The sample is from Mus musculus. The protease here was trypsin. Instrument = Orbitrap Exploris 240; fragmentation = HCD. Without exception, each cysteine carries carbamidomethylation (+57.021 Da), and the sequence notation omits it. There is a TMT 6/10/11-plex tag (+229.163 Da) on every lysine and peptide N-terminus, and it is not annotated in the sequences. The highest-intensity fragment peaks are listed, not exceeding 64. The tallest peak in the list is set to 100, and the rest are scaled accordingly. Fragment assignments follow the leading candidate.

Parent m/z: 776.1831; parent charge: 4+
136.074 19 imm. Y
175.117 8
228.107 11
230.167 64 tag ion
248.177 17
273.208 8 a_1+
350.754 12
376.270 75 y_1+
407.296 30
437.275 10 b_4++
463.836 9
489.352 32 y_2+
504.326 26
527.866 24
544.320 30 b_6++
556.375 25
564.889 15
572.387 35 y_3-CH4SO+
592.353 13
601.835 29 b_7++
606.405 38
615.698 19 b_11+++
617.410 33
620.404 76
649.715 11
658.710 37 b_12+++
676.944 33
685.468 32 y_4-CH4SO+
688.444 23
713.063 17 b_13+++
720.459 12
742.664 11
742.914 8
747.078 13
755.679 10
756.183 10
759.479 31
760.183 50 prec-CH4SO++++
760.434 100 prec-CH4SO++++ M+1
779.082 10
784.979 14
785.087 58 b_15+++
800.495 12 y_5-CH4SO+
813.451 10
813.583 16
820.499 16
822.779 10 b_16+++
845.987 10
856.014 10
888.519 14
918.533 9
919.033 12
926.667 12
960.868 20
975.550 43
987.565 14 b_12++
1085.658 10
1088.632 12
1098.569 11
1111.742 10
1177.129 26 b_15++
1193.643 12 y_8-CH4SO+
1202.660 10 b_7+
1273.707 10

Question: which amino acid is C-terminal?
Lysine, i.e. K.

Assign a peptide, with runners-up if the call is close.
ANKTVDDTKLAEYTDLM(ox)LK
P(correct): 99%
Likely also present: KLILQGQLSEAALQK [z=3] - y_2+ 504.326, y_3+ 617.410, y_4+ 688.444, y_5+ 759.479, b_3+ 813.583, y_6+ 888.519, b_4+ 926.667, y_7+ 975.550, y_8+ 1088.632, b_6+ 1111.742, y_10+ 1273.707